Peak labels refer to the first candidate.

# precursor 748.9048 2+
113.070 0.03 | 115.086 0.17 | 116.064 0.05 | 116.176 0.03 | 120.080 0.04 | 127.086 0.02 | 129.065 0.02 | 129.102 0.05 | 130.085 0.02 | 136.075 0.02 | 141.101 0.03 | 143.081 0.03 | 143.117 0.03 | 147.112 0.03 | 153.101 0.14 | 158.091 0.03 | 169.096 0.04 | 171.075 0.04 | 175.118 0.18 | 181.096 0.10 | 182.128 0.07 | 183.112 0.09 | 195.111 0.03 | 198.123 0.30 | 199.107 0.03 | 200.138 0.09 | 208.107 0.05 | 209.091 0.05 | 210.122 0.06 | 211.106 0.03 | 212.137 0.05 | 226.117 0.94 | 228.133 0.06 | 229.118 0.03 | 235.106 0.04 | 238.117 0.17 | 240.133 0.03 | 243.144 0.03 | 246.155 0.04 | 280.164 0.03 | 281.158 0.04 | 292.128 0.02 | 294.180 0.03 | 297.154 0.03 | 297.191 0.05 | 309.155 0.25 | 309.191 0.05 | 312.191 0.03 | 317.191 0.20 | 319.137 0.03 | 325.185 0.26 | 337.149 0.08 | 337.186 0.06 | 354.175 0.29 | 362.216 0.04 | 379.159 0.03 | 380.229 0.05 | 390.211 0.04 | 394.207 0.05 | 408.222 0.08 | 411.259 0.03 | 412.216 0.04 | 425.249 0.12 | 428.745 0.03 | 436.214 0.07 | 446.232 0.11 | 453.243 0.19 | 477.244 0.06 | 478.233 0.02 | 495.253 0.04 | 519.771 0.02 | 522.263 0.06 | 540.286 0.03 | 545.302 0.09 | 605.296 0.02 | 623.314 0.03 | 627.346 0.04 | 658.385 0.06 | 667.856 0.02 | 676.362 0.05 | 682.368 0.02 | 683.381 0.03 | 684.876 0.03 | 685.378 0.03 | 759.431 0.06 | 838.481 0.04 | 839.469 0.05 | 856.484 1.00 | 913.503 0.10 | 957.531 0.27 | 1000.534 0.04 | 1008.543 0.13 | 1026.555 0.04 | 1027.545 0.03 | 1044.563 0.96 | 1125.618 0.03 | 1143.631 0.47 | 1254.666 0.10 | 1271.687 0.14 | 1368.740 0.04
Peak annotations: {"y1": 175.118, "y2": 246.155, "y3": 317.191, "y4": 446.232, "y5": 545.302, "y6": 658.385, "y7": 759.431, "y8": 856.484, "y8^2": 428.745, "y9": 957.531, "y10": 1044.563, "y11": 1143.631, "y12": 1271.687, "y13": 1368.740, "y13^2": 684.876, "b1": 129.065, "b2": 226.117, "b3": 354.175, "b4": 453.243, "y1-17": 158.091, "y8-18": 838.481, "y10-18": 1026.555, "y10-17": 1027.545, "y11-18": 1125.618, "y12-17": 1254.666, "y12-18^2": 627.346, "y13-17^2": 676.362, "b2-18": 208.107, "b3-17": 337.149, "b4-17": 436.214, "b5-18": 522.263, "b6-18": 623.314, "a2": 198.123, "a4": 425.249, "internal AA-28": 115.086, "internal AA": 143.081, "internal TP-18": 181.096, "internal TP": 199.107, "internal QV-28": 200.138, "internal VE-18": 211.106, "internal QV": 228.133, "internal VE": 229.118, "internal PTL-18": 294.180, "internal PTL": 312.191, "internal PQV": 325.185, "internal PTLV": 411.259, "internal PQVS": 412.216, "y13^2 13C": 685.378}
Candidate peptides:
1. (cam)-APQVSTPTLVEAAR - 55%
2. something else - 45%

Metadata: The protein sample was treated with trypsin for digestion. Ion dissociation was performed by HCD.